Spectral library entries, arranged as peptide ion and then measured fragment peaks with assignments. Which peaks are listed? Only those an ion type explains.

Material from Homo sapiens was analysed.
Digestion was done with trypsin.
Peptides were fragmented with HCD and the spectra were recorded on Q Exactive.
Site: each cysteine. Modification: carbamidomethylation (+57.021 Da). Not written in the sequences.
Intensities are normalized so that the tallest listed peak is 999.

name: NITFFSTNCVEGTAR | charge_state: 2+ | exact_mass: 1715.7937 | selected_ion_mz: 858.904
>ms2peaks
'120.081': 472 immonium F,
'173.091': 66 internal TA,
'175.118': 374 y(1),
'200.139': 999 a(2),
'211.107': 83 b(2)-NH3,
'221.128': 330 internal TF-CO,
'228.133': 634 b(2),
'229.116': 69 internal VE,
'246.154': 78 y(2),
'249.122': 239 internal TF,
'270.107': 194 internal EGT-H2O,
'288.119': 160 internal EGT,
'311.171': 664 b(3)-H2O,
'329.181': 240 b(3),
'404.222': 348 y(4),
'458.237': 151 b(4)-H2O,
'533.262': 200 y(5),
'632.331': 119 y(6),
'792.362': 215 y(7),
'906.406': 227 y(8),
'1007.454': 269 y(9),
'1076.479': 71 y(10)-H2O,
'1094.485': 714 y(10),
'1241.554': 629 y(11),
'1388.629': 298 y(12),
'1489.672': 345 y(13)
//
Confidence in the match: 99%

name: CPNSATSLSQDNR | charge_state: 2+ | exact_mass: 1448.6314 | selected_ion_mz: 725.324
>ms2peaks
'101.071': 440 immonium Q,
'133.043': 524 a(1),
'175.118': 942 y(1),
'258.088': 382 b(2),
'272.134': 289 y(2)-NH3,
'289.161': 963 y(2),
'372.133': 529 b(3),
'619.279': 530 y(5),
'716.318': 259 parent-H2O 2+,
'716.819': 311 parent-H2O 2+ isotope,
'819.398': 495 y(7),
'920.441': 999 y(8),
'991.481': 714 y(9),
'1078.506': 399 y(10),
'1192.550': 362 y(11)
//
Confidence in the match: 99%